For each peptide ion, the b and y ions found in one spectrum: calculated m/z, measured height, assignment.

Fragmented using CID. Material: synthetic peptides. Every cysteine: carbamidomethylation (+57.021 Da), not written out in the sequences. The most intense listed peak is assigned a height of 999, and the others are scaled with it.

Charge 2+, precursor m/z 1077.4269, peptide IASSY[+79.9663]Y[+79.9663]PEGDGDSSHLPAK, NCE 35
m/z 315.203, Int. 90 y3;
m/z 359.193, Int. 20 b4;
m/z 428.287, Int. 80 y4;
m/z 565.346, Int. 30 y5;
m/z 602.222, Int. 60 b5;
m/z 652.378, Int. 30 y6;
m/z 655.305, Int. 40 y13++;
m/z 739.410, Int. 260 y7;
m/z 776.819, Int. 20 y14++;
m/z 845.252, Int. 370 b6;
m/z 854.437, Int. 40 y8;
m/z 863.787, Int. 40 b15++;
m/z 898.334, Int. 100 y15++;
m/z 911.458, Int. 549 y9;
m/z 920.329, Int. 30 b16++;
m/z 942.305, Int. 280 b7;
m/z 968.856, Int. 70 b17++;
m/z 985.366, Int. 549 y17++;
m/z 1004.374, Int. 160 b18++;
m/z 1020.885, Int. 110 y18++;
m/z 1026.485, Int. 70 y10;
m/z 1083.506, Int. 50 y11;
m/z 1128.369, Int. 40 b9;
m/z 1212.549, Int. 40 y12;
m/z 1243.396, Int. 290 b10;
m/z 1300.417, Int. 60 b11;
m/z 1309.602, Int. 999 y13;
m/z 1415.444, Int. 130 b12;
m/z 1502.476, Int. 20 b13;
m/z 1552.632, Int. 140 y14;
m/z 1589.508, Int. 10 b14;
m/z 1726.567, Int. 30 b15;
m/z 1795.661, Int. 20 y15;
m/z 1839.651, Int. 180 b16

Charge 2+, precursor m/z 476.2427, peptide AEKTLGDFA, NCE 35
m/z 201.087, Int. 272 b2;
m/z 215.618, Int. 10 b4++;
m/z 237.123, Int. 232 y2;
m/z 300.671, Int. 20 b6++;
m/z 329.182, Int. 71 b3;
m/z 352.150, Int. 50 y3;
m/z 358.185, Int. 20 b7++;
m/z 376.203, Int. 30 y7++;
m/z 409.172, Int. 222 y4;
m/z 430.230, Int. 50 b4;
m/z 431.719, Int. 999 b8++;
m/z 440.724, Int. 111 y8++;
m/z 522.256, Int. 61 y5;
m/z 543.314, Int. 343 b5;
m/z 600.335, Int. 91 b6;
m/z 623.304, Int. 101 y6;
m/z 715.362, Int. 404 b7;
m/z 751.398, Int. 787 y7;
m/z 862.430, Int. 131 b8;
m/z 880.441, Int. 10 y8

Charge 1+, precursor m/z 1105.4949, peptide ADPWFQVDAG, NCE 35
m/z 489.230, Int. 30 y5;
m/z 617.272, Int. 60 b5;
m/z 636.299, Int. 40 y6;
m/z 745.330, Int. 150 b6;
m/z 844.399, Int. 669 b7;
m/z 919.431, Int. 300 y8;
m/z 959.426, Int. 200 b8;
m/z 1030.463, Int. 999 b9;
m/z 1034.458, Int. 20 y9

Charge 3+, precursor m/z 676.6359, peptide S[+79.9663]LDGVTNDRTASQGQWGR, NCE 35
m/z 232.140, Int. 20 y2;
m/z 281.090, Int. 40 b2;
m/z 366.183, Int. 10 y6++;
m/z 396.117, Int. 50 b3;
m/z 409.699, Int. 60 y7++;
m/z 418.220, Int. 60 y3;
m/z 445.217, Int. 20 y8++;
m/z 453.138, Int. 50 b4;
m/z 495.741, Int. 20 y9++;
m/z 519.716, Int. 50 b9++;
m/z 546.278, Int. 70 y4;
m/z 552.207, Int. 120 b5;
m/z 570.240, Int. 30 b10++;
m/z 573.792, Int. 110 y10++;
m/z 603.300, Int. 150 y5;
m/z 605.759, Int. 20 b11++;
m/z 631.305, Int. 120 y11++;
m/z 649.275, Int. 20 b12++;
m/z 653.254, Int. 20 b6;
m/z 688.327, Int. 140 y12++;
m/z 713.304, Int. 40 b13++;
m/z 731.358, Int. 60 y6;
m/z 738.851, Int. 999 y13++;
m/z 788.385, Int. 50 y14++;
m/z 805.844, Int. 20 b15++;
m/z 816.896, Int. 490 y15++;
m/z 818.390, Int. 150 y7;
m/z 874.409, Int. 250 y16++;
m/z 889.427, Int. 20 y8;
m/z 898.884, Int. 30 b16++;
m/z 990.475, Int. 10 y9;
m/z 1210.510, Int. 20 b11

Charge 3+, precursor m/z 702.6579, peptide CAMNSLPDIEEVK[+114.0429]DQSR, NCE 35
m/z 232.075, Int. 130 b2;
m/z 253.122, Int. 10 y4++;
m/z 262.151, Int. 90 y2;
m/z 363.116, Int. 260 b3;
m/z 374.191, Int. 100 y5++;
m/z 390.210, Int. 180 y3;
m/z 423.725, Int. 140 y6++;
m/z 477.158, Int. 170 b4;
m/z 488.246, Int. 240 y7++;
m/z 505.237, Int. 350 y4;
m/z 552.768, Int. 100 y8++;
m/z 564.190, Int. 90 b5;
m/z 609.310, Int. 340 y9++;
m/z 666.823, Int. 170 y10++;
m/z 677.275, Int. 390 b6;
m/z 715.350, Int. 999 y11++;
m/z 747.374, Int. 400 y5;
m/z 771.892, Int. 639 y12++;
m/z 774.327, Int. 50 b7;
m/z 801.369, Int. 100 b13++;
m/z 815.408, Int. 669 y13++;
m/z 846.443, Int. 230 y6;
m/z 858.882, Int. 120 b14++;
m/z 872.429, Int. 559 y14++;
m/z 889.354, Int. 140 b8;
m/z 922.911, Int. 140 b15++;
m/z 937.949, Int. 839 y15++;
m/z 966.427, Int. 60 b16++;
m/z 973.468, Int. 70 y16++;
m/z 975.485, Int. 150 y7;
m/z 1002.438, Int. 130 b9;
m/z 1104.528, Int. 140 y8;
m/z 1131.481, Int. 30 b10;
m/z 1217.612, Int. 110 y9;
m/z 1260.524, Int. 10 b11;
m/z 1429.692, Int. 120 y11

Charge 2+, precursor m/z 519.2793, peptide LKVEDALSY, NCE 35
m/z 182.081, Int. 310 y1;
m/z 242.186, Int. 110 b2;
m/z 269.113, Int. 659 y2;
m/z 341.255, Int. 30 b3;
m/z 382.197, Int. 90 y3;
m/z 385.226, Int. 30 b7++;
m/z 428.742, Int. 90 b8++;
m/z 453.234, Int. 80 y4;
m/z 470.297, Int. 210 b4;
m/z 568.261, Int. 130 y5;
m/z 585.324, Int. 130 b5;
m/z 656.361, Int. 160 b6;
m/z 697.304, Int. 30 y6;
m/z 769.445, Int. 999 b7;
m/z 796.372, Int. 180 y7;
m/z 856.477, Int. 769 b8;
m/z 924.467, Int. 20 y8

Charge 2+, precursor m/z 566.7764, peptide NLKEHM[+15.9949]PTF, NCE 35
m/z 228.134, Int. 151 b2;
m/z 267.134, Int. 121 y2;
m/z 356.229, Int. 61 b3;
m/z 364.187, Int. 878 y3;
m/z 385.187, Int. 61 b6++;
m/z 453.213, Int. 363 y7++;
m/z 484.237, Int. 666 b8++;
m/z 485.272, Int. 242 b4;
m/z 509.755, Int. 212 y8++;
m/z 511.222, Int. 272 y4;
m/z 622.331, Int. 394 b5;
m/z 648.281, Int. 91 y5;
m/z 769.366, Int. 999 b6;
m/z 777.324, Int. 151 y6;
m/z 905.419, Int. 394 y7

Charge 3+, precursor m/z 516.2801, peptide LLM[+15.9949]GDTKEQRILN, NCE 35
m/z 227.175, Int. 90 b2;
m/z 374.211, Int. 30 b3;
m/z 431.232, Int. 10 b4;
m/z 450.767, Int. 20 y7++;
m/z 501.291, Int. 180 y8++;
m/z 546.259, Int. 70 b5;
m/z 558.804, Int. 40 y9++;
m/z 587.315, Int. 250 y10++;
m/z 594.806, Int. 40 b10++;
m/z 643.389, Int. 30 y5;
m/z 651.348, Int. 40 b11++;
m/z 660.832, Int. 999 y11++;
m/z 707.890, Int. 110 b12++;
m/z 717.375, Int. 180 y12++;
m/z 772.431, Int. 20 y6;
m/z 900.526, Int. 10 y7

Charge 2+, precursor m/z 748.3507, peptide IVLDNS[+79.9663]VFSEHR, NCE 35
m/z 213.160, Int. 60 b2;
m/z 312.178, Int. 260 y2;
m/z 326.244, Int. 70 b3;
m/z 387.698, Int. 40 y6++;
m/z 441.220, Int. 320 y3;
m/z 471.197, Int. 110 y7++;
m/z 528.253, Int. 729 y4;
m/z 555.314, Int. 140 b5;
m/z 585.732, Int. 410 y9++;
m/z 642.274, Int. 989 y10++;
m/z 661.295, Int. 130 b11++;
m/z 675.321, Int. 999 y5;
m/z 691.809, Int. 899 y11++;
m/z 722.312, Int. 240 b6;
m/z 774.389, Int. 330 y6;
m/z 821.380, Int. 50 b7;
m/z 941.388, Int. 130 y7;
m/z 968.449, Int. 50 b8;
m/z 1055.431, Int. 350 y8;
m/z 1170.458, Int. 210 y9;
m/z 1184.523, Int. 30 b10;
m/z 1283.542, Int. 160 y10;
m/z 1321.582, Int. 100 b11

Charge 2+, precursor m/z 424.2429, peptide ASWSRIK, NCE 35
m/z 147.113, Int. 70 y1;
m/z 159.076, Int. 250 b2;
m/z 260.197, Int. 40 y2;
m/z 294.648, Int. 10 b5++;
m/z 345.156, Int. 999 b3;
m/z 351.190, Int. 20 b6++;
m/z 388.724, Int. 719 y6++;
m/z 416.298, Int. 360 y3;
m/z 503.330, Int. 450 y4;
m/z 588.289, Int. 100 b5;
m/z 689.409, Int. 380 y5;
m/z 701.373, Int. 220 b6;
m/z 776.441, Int. 30 y6

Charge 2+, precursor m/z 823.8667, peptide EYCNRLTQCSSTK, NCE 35
m/z 248.160, Int. 110 y2;
m/z 335.193, Int. 170 y3;
m/z 418.690, Int. 10 b6++;
m/z 422.225, Int. 160 y4;
m/z 453.144, Int. 10 b3;
m/z 462.726, Int. 10 y8++;
m/z 469.213, Int. 20 b7++;
m/z 533.243, Int. 30 b8++;
m/z 567.187, Int. 30 b4;
m/z 582.255, Int. 420 y5;
m/z 597.798, Int. 50 y10++;
m/z 613.258, Int. 30 b9++;
m/z 656.774, Int. 10 b10++;
m/z 677.814, Int. 150 y11++;
m/z 700.290, Int. 20 b11++;
m/z 710.314, Int. 240 y6;
m/z 723.288, Int. 280 b5;
m/z 750.814, Int. 140 b12++;
m/z 759.345, Int. 999 y12++;
m/z 811.361, Int. 350 y7;
m/z 836.372, Int. 160 b6;
m/z 924.445, Int. 240 y8;
m/z 937.420, Int. 330 b7;
m/z 1065.478, Int. 450 b8;
m/z 1080.547, Int. 70 y9;
m/z 1194.590, Int. 70 y10;
m/z 1225.509, Int. 200 b9;
m/z 1312.541, Int. 250 b10;
m/z 1354.620, Int. 40 y11;
m/z 1399.573, Int. 220 b11;
m/z 1500.621, Int. 220 b12

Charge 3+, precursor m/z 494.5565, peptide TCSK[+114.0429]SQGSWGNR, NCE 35
m/z 173.595, Int. 20 y3++;
m/z 175.119, Int. 30 y1;
m/z 262.086, Int. 260 b2;
m/z 266.635, Int. 70 y4++;
m/z 289.162, Int. 30 y2;
m/z 296.131, Int. 10 b4++;
m/z 310.151, Int. 80 y5++;
m/z 338.662, Int. 50 y6++;
m/z 339.647, Int. 30 b5++;
m/z 346.183, Int. 460 y3;
m/z 349.118, Int. 70 b3;
m/z 402.691, Int. 100 y7++;
m/z 403.677, Int. 150 b6++;
m/z 432.187, Int. 110 b7++;
m/z 446.207, Int. 170 y8++;
m/z 475.703, Int. 619 b8++;
m/z 532.263, Int. 529 y4;
m/z 567.276, Int. 140 y9++;
m/z 568.743, Int. 70 b9++;
m/z 591.255, Int. 110 b4;
m/z 597.254, Int. 50 b10++;
m/z 610.792, Int. 999 y10++;
m/z 619.295, Int. 490 y5;
m/z 654.275, Int. 60 b11++;
m/z 676.316, Int. 579 y6;
m/z 678.288, Int. 70 b5;
m/z 690.807, Int. 70 y11++;
m/z 804.375, Int. 30 y7;
m/z 806.346, Int. 50 b6;
m/z 863.368, Int. 20 b7;
m/z 891.407, Int. 40 y8;
m/z 950.400, Int. 20 b8

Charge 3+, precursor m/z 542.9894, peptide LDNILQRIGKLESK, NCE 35
m/z 229.118, Int. 110 b2;
m/z 234.145, Int. 190 y2;
m/z 331.198, Int. 10 y6++;
m/z 343.161, Int. 100 b3;
m/z 427.248, Int. 20 b7++;
m/z 456.245, Int. 80 b4;
m/z 465.790, Int. 80 y8++;
m/z 476.271, Int. 40 y4;
m/z 483.790, Int. 20 b8++;
m/z 512.301, Int. 20 b9++;
m/z 529.819, Int. 160 y9++;
m/z 569.329, Int. 40 b5;
m/z 576.348, Int. 10 b10++;
m/z 586.362, Int. 999 y10++;
m/z 604.366, Int. 20 y5;
m/z 632.890, Int. 40 b11++;
m/z 642.904, Int. 150 y11++;
m/z 661.388, Int. 90 y6;
m/z 697.388, Int. 569 b6;
m/z 699.925, Int. 679 y12++;
m/z 740.928, Int. 60 b13++;
m/z 757.438, Int. 340 y13++;
m/z 774.472, Int. 40 y7;
m/z 853.489, Int. 30 b7;
m/z 966.573, Int. 30 b8;
m/z 1023.595, Int. 20 b9

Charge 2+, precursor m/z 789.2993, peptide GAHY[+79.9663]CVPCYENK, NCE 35
m/z 261.156, Int. 50 y2;
m/z 266.125, Int. 30 b3;
m/z 384.630, Int. 20 b6++;
m/z 390.198, Int. 40 y3;
m/z 455.210, Int. 20 y7++;
m/z 509.154, Int. 100 b4;
m/z 513.172, Int. 40 b8++;
m/z 535.226, Int. 20 y8++;
m/z 553.262, Int. 100 y4;
m/z 594.704, Int. 10 b9++;
m/z 656.741, Int. 20 y9++;
m/z 659.225, Int. 50 b10++;
m/z 669.185, Int. 120 b5;
m/z 713.292, Int. 40 y5;
m/z 716.247, Int. 100 b11++;
m/z 725.270, Int. 939 y10++;
m/z 760.789, Int. 110 y11++;
m/z 768.253, Int. 999 b6;
m/z 810.345, Int. 999 y6;
m/z 865.306, Int. 30 b7;
m/z 909.413, Int. 90 y7;
m/z 1025.337, Int. 90 b8;
m/z 1069.444, Int. 120 y8;
m/z 1188.400, Int. 100 b9;
m/z 1312.474, Int. 140 y9;
m/z 1317.443, Int. 180 b10;
m/z 1431.486, Int. 60 b11;
m/z 1449.533, Int. 30 y10